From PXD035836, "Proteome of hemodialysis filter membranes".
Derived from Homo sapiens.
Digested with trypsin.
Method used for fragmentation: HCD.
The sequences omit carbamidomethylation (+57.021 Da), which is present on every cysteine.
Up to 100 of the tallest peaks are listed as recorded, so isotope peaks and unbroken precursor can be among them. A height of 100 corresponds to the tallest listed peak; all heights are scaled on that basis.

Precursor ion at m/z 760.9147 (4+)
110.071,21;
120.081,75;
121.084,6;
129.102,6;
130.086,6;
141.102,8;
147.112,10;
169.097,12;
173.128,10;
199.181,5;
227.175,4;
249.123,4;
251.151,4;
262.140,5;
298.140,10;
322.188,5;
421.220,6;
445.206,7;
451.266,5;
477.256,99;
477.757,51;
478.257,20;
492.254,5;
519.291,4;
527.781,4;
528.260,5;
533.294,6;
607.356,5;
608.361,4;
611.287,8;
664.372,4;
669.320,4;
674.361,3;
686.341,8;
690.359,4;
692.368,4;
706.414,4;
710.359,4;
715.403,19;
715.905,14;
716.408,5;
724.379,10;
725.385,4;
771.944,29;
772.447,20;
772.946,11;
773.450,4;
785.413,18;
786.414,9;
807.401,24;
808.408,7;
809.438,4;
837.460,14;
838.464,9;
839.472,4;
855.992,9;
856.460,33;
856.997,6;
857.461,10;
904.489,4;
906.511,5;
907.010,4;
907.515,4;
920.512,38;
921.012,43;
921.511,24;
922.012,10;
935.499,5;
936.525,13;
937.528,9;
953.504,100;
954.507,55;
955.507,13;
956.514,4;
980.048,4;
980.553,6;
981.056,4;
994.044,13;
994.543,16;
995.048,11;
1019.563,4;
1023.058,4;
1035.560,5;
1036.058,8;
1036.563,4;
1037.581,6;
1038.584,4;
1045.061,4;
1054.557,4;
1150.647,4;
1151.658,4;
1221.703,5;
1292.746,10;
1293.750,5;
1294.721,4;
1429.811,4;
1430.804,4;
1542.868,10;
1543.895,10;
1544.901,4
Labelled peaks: 147.112: y1; 262.140: y2; 533.294: y5; 686.341: y6; 785.413: y7; 856.460: y8; 953.504: y9; 477.256: y9 2+; 1054.557: y10; 527.781: y10 2+; 227.175: b2; 451.266: b4; 611.287: b5; 724.379: b6; 837.460: b7; 936.525: b8; 1037.581: b9; 519.291: b9 2+; 1150.647: b10; 1221.703: b11; 1292.746: b12; 1429.811: b13; 715.403: b13 2+; 1542.868: b14; 771.944: b14 2+; 855.992: b16 2+; 920.512: b17 2+; 994.044: b18 2+; 129.102: y1-H2O; 130.086: y1-NH3; 669.320: y6-NH3; 935.499: y9-H2O; 1019.563: b9-H2O; 1035.560: b19-H2O 2+; 199.181: a2; 141.102: int(PA-CO); 169.097: int(PA); 249.123: int(FT); 251.151: int(HL); 298.140: int(PAE); 322.188: int(AHL); 421.220: int(PAVH[+15.9949]); 445.206: int(PAEF); 492.254: int(PAVH[+15.9949]A); 110.071: imm. H; 120.081: imm. F; 121.084: imm. F iso1; 477.757: y9 2+ iso1; 478.257: y9 2+ iso2; 715.905: b13 2+ iso1; 716.408: b13 2+ iso2; 725.385: b6 iso1; 772.447: b14 2+ iso1; 772.946: b14 2+ iso2; 773.450: b14 2+ iso3; 786.414: y7 iso1; 838.464: b7 iso1; 839.472: b7 iso2; 857.461: y8 iso1; 921.012: b17 2+ iso1; 921.511: b17 2+ iso2; 922.012: b17 2+ iso3; 937.528: b8 iso1; 954.507: y9 iso1; 955.507: y9 iso2; 956.514: y9 iso3; 994.543: b18 2+ iso1; 995.048: b18 2+ iso2; 1036.058: b19-H2O 2+ iso1; 1036.563: b19-H2O 2+ iso2; 1038.584: b9 iso1; 1151.658: b10 iso1; 1293.750: b12 iso1; 1430.804: b13 iso1
Interpretation: LLSHCLLVTLAAHLPAEFTPAVH[+15.9949]ASLDK
ID confidence: highly likely
Error: +2.7 ppm
Backbone bonds with an ion: 22 of 27